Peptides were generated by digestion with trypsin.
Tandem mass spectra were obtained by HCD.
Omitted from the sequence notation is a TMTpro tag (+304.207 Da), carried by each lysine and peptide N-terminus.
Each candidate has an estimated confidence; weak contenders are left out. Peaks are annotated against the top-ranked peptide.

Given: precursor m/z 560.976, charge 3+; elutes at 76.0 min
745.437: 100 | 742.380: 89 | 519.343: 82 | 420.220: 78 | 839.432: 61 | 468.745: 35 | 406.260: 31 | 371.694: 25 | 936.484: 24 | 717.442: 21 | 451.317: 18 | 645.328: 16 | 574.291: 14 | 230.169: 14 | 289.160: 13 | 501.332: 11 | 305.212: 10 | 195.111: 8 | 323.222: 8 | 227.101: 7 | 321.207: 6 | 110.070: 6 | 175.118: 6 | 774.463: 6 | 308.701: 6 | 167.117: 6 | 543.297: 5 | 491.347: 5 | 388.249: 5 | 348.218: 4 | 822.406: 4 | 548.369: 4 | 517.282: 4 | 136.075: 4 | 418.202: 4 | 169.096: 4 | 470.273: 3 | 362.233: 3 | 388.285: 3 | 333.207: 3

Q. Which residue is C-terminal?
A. Arginine [R].

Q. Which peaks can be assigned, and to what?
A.
175.118: y1 +R
289.160: y2 +N
418.202: y3 +E
574.291: y5 +GV
645.328: y6 +A
742.380: y7 +P
371.694: y7²⁺
839.432: y8 +P
420.220: y8²⁺
936.484: y9 +P
468.745: y9²⁺
406.260: b1 +T
519.343: b2 +L
745.437: b4 +PE
822.406: y8-NH3
501.332: b2-H2O
491.347: a2
717.442: a4
167.117: internal PP-CO
169.096: internal PA
195.111: internal PP
227.101: internal PE
305.212: cleaved tag

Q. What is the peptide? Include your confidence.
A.
- TLPEPPPAGVENR	near certain, 99%

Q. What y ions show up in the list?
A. y1, y2, y3, y5, y6, y7, y8 and y9.

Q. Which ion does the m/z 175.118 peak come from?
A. mz=175.118; ion=y1; description=the last residue (R), charge 1+